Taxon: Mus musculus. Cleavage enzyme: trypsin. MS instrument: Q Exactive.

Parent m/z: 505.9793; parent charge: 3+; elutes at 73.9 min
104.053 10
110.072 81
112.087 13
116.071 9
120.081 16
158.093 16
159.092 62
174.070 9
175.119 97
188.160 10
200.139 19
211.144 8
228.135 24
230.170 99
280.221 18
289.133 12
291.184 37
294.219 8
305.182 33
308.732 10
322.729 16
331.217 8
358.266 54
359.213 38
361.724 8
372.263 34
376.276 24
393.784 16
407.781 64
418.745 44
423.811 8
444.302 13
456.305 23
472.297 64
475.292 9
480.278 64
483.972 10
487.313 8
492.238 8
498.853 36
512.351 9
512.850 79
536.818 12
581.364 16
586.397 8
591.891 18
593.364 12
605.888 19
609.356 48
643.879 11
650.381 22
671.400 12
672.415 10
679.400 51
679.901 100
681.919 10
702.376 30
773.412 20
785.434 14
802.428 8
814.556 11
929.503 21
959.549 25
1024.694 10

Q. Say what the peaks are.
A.
* 175.119 = y1
* 492.238 = y3
* 702.376 = y5
* 773.412 = y6
* 929.503 = y8
* 294.219 = b1++
* 322.729 = b2++
* 372.263 = b3++
* 814.556 = b4
* 407.781 = b4++
* 456.305 = b5++
* 1024.694 = b6
* 512.850 = b6++
* 605.888 = b7++
* 158.093 = y1-NH3
* 289.133 = y2-NH3
* 228.135 = internal GVA
* 104.053 = imm(M)
* 112.087 = imm(R-NH3)
* 159.092 = imm(W)
* 230.170 = whole tag

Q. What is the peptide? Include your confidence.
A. [TMT6plex]-K[TMT6plex]GVAPLWMR 0.99

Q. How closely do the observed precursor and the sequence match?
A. Error 0.0 ppm vs. calculated m/z 505.9793.